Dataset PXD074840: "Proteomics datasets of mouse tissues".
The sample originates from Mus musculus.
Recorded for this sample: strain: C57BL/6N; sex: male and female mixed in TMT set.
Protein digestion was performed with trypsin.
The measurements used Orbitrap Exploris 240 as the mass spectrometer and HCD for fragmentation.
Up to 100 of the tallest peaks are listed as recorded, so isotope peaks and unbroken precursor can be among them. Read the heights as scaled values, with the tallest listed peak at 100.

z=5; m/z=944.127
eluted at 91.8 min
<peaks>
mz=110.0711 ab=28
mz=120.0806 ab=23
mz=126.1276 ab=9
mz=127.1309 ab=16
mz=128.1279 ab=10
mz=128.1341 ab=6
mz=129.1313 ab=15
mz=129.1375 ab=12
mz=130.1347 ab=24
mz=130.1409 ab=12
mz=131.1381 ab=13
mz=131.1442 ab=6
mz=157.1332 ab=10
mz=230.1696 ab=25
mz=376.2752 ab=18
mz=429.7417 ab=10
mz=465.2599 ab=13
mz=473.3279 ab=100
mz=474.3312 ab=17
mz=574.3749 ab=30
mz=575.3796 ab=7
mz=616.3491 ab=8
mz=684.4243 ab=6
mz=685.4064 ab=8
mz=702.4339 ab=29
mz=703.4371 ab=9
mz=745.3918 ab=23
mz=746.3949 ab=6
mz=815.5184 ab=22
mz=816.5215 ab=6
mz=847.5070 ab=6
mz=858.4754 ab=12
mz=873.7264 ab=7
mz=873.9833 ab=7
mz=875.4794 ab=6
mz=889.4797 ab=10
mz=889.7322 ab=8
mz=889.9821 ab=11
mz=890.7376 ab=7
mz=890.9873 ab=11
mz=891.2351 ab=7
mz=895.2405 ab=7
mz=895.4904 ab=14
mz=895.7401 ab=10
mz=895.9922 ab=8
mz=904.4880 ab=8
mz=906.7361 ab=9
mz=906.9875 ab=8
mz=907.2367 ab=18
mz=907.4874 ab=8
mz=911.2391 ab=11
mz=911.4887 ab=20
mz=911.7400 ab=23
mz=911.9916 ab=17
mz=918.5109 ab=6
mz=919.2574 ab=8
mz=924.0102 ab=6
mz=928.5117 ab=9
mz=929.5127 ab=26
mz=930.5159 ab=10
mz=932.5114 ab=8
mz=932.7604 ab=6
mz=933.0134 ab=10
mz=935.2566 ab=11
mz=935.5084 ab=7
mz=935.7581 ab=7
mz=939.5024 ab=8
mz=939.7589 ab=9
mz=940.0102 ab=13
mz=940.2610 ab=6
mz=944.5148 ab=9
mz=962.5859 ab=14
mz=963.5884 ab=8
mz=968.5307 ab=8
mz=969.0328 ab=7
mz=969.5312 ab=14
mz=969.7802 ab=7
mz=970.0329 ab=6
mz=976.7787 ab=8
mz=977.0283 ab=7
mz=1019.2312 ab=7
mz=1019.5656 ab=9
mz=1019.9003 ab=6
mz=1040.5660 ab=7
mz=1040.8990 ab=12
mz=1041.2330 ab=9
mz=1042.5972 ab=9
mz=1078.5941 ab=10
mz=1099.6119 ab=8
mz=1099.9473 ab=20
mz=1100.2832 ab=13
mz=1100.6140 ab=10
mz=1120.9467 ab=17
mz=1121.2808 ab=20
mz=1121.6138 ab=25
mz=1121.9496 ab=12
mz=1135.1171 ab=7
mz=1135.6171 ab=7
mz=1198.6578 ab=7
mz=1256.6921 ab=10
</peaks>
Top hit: [TMT6plex]-SLADELALVDVLEDK[TMT6plex]LK[TMT6plex]GEMM[Oxidation]DLQHGSLFLQTPK[TMT6plex]
Match confidence: 0.50
Alternatives: [TMT6plex]-SLADELALVDVLEDK[TMT6plex]LK[TMT6plex]GEM[Oxidation]MDLQHGSLFLQTPK[TMT6plex] 0.50
The peaks do not settle the modification site.
Source protein: L-lactate dehydrogenase B chain (Ldhb, P16125)
Location: 44-77
Organism: Mus musculus
Precursor neutral mass: 4715.599 Da
Peak assignments for the first candidate:
- 110.0711: imm. H
- 120.0806: imm. F
- 126.1276: tag reporter
- 127.1309: tag reporter
- 128.1279: tag reporter
- 128.1341: tag reporter
- 129.1313: tag reporter
- 129.1375: tag reporter
- 130.1347: tag reporter
- 130.1409: tag reporter
- 131.1381: tag reporter
- 131.1442: tag reporter
- 230.1696: tag ion
- 376.2752: y1
- 473.3279: y2
- 474.3312: y2 M+1
- 574.3749: y3
- 575.3796: y3 M+1
- 616.3491: b4
- 684.4243: y4-H2O
- 685.4064: y4-NH3
- 702.4339: y4
- 703.4371: y4 M+1
- 745.3918: b5
- 746.3949: b5 M+1
- 815.5184: y5
- 816.5215: y5 M+1
- 847.5070: b17^3
- 858.4754: b6
- 929.5127: b7
- 930.5159: b7 M+1
- 962.5859: y6
- 963.5884: y6 M+1
- 1040.5660: b22^3
- 1040.8990: b22^3 M+1
- 1041.2330: b22^3 M+2
- 1042.5972: b8
- 1120.9467: b24^3
- 1121.2808: b24^3 M+1
- 1121.6138: b24^3 M+2
- 1121.9496: b24^3 M+3
- 1256.6921: b10